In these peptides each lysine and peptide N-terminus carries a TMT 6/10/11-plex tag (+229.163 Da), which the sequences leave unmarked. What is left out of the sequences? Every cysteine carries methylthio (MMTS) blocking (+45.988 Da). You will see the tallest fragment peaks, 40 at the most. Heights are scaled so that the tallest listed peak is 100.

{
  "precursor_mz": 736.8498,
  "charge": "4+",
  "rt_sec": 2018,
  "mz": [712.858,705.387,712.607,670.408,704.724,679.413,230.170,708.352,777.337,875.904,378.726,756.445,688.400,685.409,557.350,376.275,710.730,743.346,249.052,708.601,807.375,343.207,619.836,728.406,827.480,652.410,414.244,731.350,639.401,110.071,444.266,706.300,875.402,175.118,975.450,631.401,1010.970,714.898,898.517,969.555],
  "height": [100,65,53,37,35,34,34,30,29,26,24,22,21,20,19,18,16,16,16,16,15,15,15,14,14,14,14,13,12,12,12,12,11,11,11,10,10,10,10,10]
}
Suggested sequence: DVLQAAAAQHQDQNQEANGEVRS[+79.9663]R
P(correct): 0.90
Elemental formula: C113[13C]4H192N40[15N]O46P | Error: -2.9 ppm | Backbone bonds with an ion: 8 of 23 | Measured neutral mass: 2943.370 Da
Fragment annotation: Imm-H (110.071) | y1 (175.118) | intact tag (230.170) | b2 (444.266) | b3 (557.350) | b4 (685.409) | b5 (756.445) | b6 (827.480) | y15-H3PO4^2 (875.402) | b7 (898.517) | b8 (969.555)

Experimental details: The material is from Mus musculus. The sample: strain: C57BL/6J; material: quadriceps muscle; extract: TiO2 phosphopeptide enrichment (acetyl-lysine flow-through); sex: female; mixed groups: young, aged, aged + Corylin, pooled reference. Protease: trypsin. The experiment used Orbitrap Fusion Lumos as its mass spectrometer.